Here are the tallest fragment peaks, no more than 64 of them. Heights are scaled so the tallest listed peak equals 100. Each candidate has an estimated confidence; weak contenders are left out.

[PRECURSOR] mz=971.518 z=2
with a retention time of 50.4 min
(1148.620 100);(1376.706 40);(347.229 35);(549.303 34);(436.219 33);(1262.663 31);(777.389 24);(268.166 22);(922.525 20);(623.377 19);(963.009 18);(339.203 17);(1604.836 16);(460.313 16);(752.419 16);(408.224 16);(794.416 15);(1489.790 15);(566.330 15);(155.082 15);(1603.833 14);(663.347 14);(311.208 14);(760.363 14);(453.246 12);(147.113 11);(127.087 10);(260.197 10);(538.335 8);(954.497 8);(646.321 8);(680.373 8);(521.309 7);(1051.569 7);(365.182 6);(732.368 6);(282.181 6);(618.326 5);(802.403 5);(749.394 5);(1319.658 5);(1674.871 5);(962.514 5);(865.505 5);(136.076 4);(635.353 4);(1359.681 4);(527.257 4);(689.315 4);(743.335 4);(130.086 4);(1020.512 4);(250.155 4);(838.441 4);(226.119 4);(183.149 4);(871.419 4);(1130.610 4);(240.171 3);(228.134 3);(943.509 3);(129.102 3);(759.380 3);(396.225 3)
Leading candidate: GPLANLNNPEGLEYLSIK (99%)
Modified residues: none | Theoretical neutral mass: 1941.0207 Da | Share of listed intensity explained: 85% | Backbone bonds with an ion: 16 of 17
Identified fragments:
m/z 127.087: a_2
m/z 129.102: y_1-H2O
m/z 130.086: y_1-NH3
m/z 136.076: Imm-Y
m/z 147.113: y_1
m/z 155.082: b_2
m/z 228.134: internal NL
m/z 240.171: a_3
m/z 250.155: b_3-H2O
m/z 260.197: y_2
m/z 268.166: b_3
m/z 282.181: internal PLA
m/z 311.208: a_4
m/z 339.203: b_4
m/z 347.229: y_3
m/z 396.225: internal PLAN
m/z 436.219: b_5-NH3
m/z 453.246: b_5
m/z 460.313: y_4
m/z 538.335: a_6
m/z 549.303: b_6-NH3
m/z 566.330: b_6
m/z 623.377: y_5
m/z 663.347: b_7-NH3
m/z 680.373: b_7
m/z 689.315: internal PEGLEY
m/z 752.419: y_6
m/z 777.389: b_8-NH3
m/z 794.416: b_8
m/z 865.505: y_7
m/z 922.525: y_8
m/z 962.514: precursor-H2O(2+)
m/z 963.009: precursor-NH3(2+)
m/z 1020.512: b_10
m/z 1051.569: y_9
m/z 1130.610: y_10-H2O
m/z 1148.620: y_10
m/z 1262.663: y_11
m/z 1319.658: b_13
m/z 1359.681: y_12-NH3
m/z 1376.706: y_12
m/z 1489.790: y_13
m/z 1603.833: y_14
m/z 1604.836: y_14 13C
m/z 1674.871: y_15

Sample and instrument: Sample conditions: run type: standard. The data were collected using HCD fragmentation. Source: synthetic peptides.